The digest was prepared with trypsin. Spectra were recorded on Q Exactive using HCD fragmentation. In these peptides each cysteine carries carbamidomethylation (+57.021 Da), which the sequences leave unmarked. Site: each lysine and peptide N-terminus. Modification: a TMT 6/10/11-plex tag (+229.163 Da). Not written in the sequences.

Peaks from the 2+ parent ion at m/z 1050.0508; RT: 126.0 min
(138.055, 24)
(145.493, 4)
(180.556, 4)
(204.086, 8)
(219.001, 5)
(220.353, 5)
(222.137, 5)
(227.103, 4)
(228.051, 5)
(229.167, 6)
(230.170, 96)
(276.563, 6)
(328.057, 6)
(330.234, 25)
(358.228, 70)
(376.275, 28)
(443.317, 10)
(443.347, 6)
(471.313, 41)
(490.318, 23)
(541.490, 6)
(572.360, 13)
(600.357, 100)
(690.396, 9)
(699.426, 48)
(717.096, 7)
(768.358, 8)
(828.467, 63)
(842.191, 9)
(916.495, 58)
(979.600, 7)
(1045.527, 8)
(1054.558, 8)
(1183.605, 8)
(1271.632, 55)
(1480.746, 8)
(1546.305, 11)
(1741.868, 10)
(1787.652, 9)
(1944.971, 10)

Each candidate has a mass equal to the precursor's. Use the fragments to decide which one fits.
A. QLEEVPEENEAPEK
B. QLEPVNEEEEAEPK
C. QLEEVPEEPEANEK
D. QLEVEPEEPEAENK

D

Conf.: very high
Peaks accounted for: 227.10 is internal EP | 230.17 is whole tag | 330.23 is a1 | 358.23 is b1 | 376.28 is y1 | 443.32 is a2 | 471.31 is b2 | 490.32 is y2 | 572.36 is a3 | 600.36 is b3 | 690.40 is y4 | 699.43 is b4 | 828.47 is b5 | 916.50 is y6 | 1045.53 is y7 | 1054.56 is b7 | 1183.61 is b8 | 1271.63 is y9 | 1480.75 is b11 | 1741.87 is y13